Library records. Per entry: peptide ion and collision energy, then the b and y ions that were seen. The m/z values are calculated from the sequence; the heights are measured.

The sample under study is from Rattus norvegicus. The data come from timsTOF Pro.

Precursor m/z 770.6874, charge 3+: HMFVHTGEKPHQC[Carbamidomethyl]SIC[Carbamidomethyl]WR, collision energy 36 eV
515.24: 517 = b_4;
622.28: 904 = y_9++;
652.30: 367 = b_5;
686.32: 673 = y_10++;
881.38: 347 = y_6;
947.94: 251 = y_15++;
1021.48: 999 = y_16++

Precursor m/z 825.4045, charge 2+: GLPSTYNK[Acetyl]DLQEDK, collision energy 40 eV
391.18: 999 = y_3;
456.25: 586 = b_5;
519.24: 858 = y_4;
619.31: 402 = b_6;
632.33: 597 = y_5;
733.35: 652 = b_7;
747.35: 771 = y_6;
903.46: 510 = b_8;
917.46: 739 = y_7;
1018.48: 467 = b_9;
1031.50: 597 = y_8;
1131.57: 727 = b_10;
1194.56: 662 = y_9;
1295.61: 98 = y_10;
1382.64: 478 = y_11;
1388.67: 315 = b_12;
1479.70: 315 = y_12

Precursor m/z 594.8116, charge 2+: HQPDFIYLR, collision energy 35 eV
266.12: 136 = b_2;
288.20: 4 = y_2;
451.27: 92 = y_3;
478.20: 30 = b_4;
564.35: 29 = y_4;
625.27: 27 = b_5;
711.42: 216 = y_5;
738.36: 17 = b_6;
826.45: 93 = y_6;
901.42: 21 = b_7;
923.50: 999 = y_7;
1014.50: 21 = b_8;
1051.56: 81 = y_8

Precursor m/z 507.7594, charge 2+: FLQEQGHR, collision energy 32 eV
261.16: 166 = b_2;
312.18: 71 = y_2;
369.20: 162 = y_3;
389.22: 121 = b_3;
497.26: 243 = y_4;
518.26: 142 = b_4;
626.30: 405 = y_5;
754.36: 999 = y_6;
867.44: 120 = y_7

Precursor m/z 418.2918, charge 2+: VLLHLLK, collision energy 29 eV
326.24: 392 = b_3;
373.28: 666 = y_3;
463.30: 725 = b_4;
510.34: 920 = y_4;
576.39: 558 = b_5;
623.42: 999 = y_5;
736.51: 519 = y_6

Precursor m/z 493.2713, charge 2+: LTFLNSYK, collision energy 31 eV
310.18: 658 = y_2;
397.21: 999 = y_3;
511.25: 579 = y_4;
624.34: 460 = y_5;
771.40: 642 = y_6;
872.45: 222 = y_7

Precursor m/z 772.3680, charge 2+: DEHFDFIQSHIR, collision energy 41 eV
640.35: 823 = y_5;
644.23: 729 = b_5;
753.44: 878 = y_6;
791.30: 432 = b_6;
900.51: 729 = y_7;
1015.53: 999 = y_8;
1119.47: 540 = b_9;
1162.60: 904 = y_9;
1256.53: 405 = b_10

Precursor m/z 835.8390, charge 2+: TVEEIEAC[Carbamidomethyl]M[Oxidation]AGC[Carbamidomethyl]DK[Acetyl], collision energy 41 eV
201.12: 645 = b_2;
304.15: 697 = y_2;
330.17: 302 = b_3;
459.21: 999 = b_4;
464.18: 635 = y_3;
521.20: 812 = y_4;
572.29: 583 = b_5;
592.24: 989 = y_5;
701.34: 666 = b_6;
739.27: 677 = y_6;
772.37: 978 = b_7;
899.31: 739 = y_7;
932.40: 572 = b_8;
970.34: 416 = y_8;
1079.44: 239 = b_9;
1099.39: 822 = y_9;
1150.48: 739 = b_10;
1207.50: 94 = b_11;
1212.47: 843 = y_10;
1367.53: 114 = b_12;
1482.55: 385 = b_13

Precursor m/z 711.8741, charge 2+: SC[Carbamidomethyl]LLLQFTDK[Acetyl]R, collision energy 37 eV
248.07: 540 = b_2;
345.22: 851 = y_2;
361.15: 385 = b_3;
460.25: 419 = y_3;
474.24: 520 = b_4;
561.30: 526 = y_4;
587.32: 351 = b_5;
708.37: 459 = y_5;
715.38: 331 = b_6;
836.43: 972 = y_6;
949.51: 999 = y_7;
963.50: 371 = b_8;
1062.59: 162 = y_8;
1078.52: 142 = b_9;
1175.68: 142 = y_9